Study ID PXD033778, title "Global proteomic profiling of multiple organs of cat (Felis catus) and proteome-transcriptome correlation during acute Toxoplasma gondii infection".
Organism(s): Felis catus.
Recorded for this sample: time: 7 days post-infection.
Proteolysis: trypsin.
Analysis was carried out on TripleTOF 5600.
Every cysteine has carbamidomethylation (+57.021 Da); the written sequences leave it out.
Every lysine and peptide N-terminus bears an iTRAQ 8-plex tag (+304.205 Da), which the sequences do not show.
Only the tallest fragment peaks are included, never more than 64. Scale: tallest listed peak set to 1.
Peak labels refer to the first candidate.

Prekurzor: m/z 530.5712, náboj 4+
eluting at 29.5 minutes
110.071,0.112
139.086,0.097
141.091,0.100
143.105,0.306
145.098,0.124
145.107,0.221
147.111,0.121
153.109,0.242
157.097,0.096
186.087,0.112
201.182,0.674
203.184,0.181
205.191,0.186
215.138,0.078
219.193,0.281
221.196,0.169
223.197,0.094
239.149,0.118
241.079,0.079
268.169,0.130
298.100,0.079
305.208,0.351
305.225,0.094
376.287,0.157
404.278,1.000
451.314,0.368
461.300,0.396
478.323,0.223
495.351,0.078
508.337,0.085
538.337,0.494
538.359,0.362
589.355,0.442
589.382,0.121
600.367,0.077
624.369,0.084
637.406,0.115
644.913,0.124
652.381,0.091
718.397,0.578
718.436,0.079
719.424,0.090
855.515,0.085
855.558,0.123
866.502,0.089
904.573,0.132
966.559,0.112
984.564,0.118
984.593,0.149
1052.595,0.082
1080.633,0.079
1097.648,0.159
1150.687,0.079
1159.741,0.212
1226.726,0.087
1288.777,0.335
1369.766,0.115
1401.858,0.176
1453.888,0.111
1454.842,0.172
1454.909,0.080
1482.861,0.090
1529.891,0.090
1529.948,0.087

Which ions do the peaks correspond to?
[(451.314, "y1 +K"), (538.337, "y2 +S"), (637.406, "y3 +V"), (904.573, "y6 +PGI"), (1159.741, "y8 +VR"), (1288.777, "y9 +E"), (1401.858, "y10 +I"), (404.278, "b1 +V"), (461.300, "b2 +G"), (589.355, "b3 +Q"), (718.397, "b4 +E"), (1369.766, "b10"), (1482.861, "b11 +I"), (376.287, "a1"), (1454.842, "a11"), (305.208, "intact tag")]

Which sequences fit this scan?
VGQEIEVRPGIVSK
Certainty: 99%
Runners-up: none found